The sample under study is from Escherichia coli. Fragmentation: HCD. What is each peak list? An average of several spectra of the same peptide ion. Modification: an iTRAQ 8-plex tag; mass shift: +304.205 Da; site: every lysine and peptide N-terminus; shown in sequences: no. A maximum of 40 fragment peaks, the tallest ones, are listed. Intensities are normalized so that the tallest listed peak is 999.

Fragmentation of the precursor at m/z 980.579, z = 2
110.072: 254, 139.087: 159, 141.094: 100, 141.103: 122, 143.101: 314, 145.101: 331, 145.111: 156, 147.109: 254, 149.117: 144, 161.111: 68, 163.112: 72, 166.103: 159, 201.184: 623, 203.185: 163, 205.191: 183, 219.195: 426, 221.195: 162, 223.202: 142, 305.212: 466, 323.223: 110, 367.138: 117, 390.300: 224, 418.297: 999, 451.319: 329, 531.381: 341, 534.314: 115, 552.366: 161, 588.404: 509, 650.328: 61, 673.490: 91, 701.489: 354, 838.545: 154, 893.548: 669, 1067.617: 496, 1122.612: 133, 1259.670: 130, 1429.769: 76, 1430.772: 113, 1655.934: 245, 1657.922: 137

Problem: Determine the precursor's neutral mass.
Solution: Evaluating 2 × (m/z − 1.00728) gives 1959.143 Da.

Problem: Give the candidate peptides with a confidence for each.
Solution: IIGIHGGDPLMTK
How sure: 0.99
Could also be: none

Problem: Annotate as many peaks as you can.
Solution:
451.319 y1
552.366 y2
893.548 y5
1122.612 y8
1259.670 y9
1429.769 y11
418.297 b1
531.381 b2
588.404 b3
701.489 b4
838.545 b5
1067.617 b8
534.314 b8^2
390.300 a1
673.490 a4
367.138 internal HGGD
110.072 imm H
305.212 tag ion
1430.772 y11 iso1